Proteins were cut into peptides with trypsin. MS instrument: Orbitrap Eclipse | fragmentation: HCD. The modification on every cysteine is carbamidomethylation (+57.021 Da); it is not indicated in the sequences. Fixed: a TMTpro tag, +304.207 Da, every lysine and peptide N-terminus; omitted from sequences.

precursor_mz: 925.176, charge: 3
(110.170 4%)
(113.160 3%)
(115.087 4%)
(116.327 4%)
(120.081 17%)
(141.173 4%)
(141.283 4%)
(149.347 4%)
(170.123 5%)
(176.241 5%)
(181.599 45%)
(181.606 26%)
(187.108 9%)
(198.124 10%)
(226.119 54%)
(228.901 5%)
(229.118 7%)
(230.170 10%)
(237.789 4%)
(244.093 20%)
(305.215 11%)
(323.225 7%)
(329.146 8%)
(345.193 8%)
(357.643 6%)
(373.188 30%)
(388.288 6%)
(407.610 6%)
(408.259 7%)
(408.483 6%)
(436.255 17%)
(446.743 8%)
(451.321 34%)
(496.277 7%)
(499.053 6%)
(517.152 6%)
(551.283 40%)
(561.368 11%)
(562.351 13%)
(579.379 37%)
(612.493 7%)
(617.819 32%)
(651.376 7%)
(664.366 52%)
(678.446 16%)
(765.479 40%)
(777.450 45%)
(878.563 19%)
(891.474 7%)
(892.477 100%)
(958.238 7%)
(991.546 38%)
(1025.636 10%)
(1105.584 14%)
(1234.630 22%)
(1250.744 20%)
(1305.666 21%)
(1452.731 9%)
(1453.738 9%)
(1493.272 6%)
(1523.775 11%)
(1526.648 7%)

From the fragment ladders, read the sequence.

The uncharged mass of the precursor at m/z 925.176 (3+) is 2772.506 Da.

y ladder, starting at 19.018 for water plus a proton, read from the C-terminus:
y1 451.321: +432.303 = K(+304.21)
y2 579.379: +128.058 = Q
y3 678.446: +99.067 = V
y4 765.479: +87.033 = S
y5 878.563: +113.084 = L/I
y6 1025.636: +147.073 = F
y8 1250.744: +225.108 = a gap (could be P + Q, in either order)
Gap from the last y ion to MH+: 1522.77 = residues not identified by this step

b series (read from the N-terminus; start 1.007, a proton):
b1 436.255: +435.248 = M with the terminal +304.21
b2 551.283: +115.028 = D
b3 664.366: +113.083 = L/I
b4 777.450: +113.084 = L/I
b5 892.477: +115.027 = D
b6 991.546: +99.069 = V
b7 1105.584: +114.038 = N
b8 1234.630: +129.046 = E
b9 1305.666: +71.036 = A
b10 1452.731: +147.065 = F
b11 1523.775: +71.044 = A

Reading, N- to C-terminus: MDLLDVNEAFA[225.108 Da]FLSVQK (unresolved stretches are given as masses). Each L may be isoleucine.

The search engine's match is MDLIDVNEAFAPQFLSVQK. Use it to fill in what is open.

225.108: PQ, 225.111 by calculation
The peptide's calculated mass is 2772.502 Da.

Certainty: confident, 99%
What each peak is:
120.081: imm F
187.108: SV internal
198.124: PQ-CO internal
226.119: PQ internal
229.118: DL internal
244.093: NE internal
305.215: cleaved tag
329.146: DVN internal
373.188: PQF internal
408.259: a(1)
436.255: b(1)
451.321: y(1)
551.283: b(2)
561.368: y(2)-H2O
562.351: y(2)-NH3
579.379: y(2)
664.366: b(3)
678.446: y(3)
765.479: y(4)
777.450: b(4)
878.563: y(5)
892.477: b(5)
991.546: b(6)
1025.636: y(6)
1105.584: b(7)
1234.630: b(8)
1250.744: y(8)
1305.666: b(9)
1452.731: b(10)
1453.738: b(10) isotope
1523.775: b(11)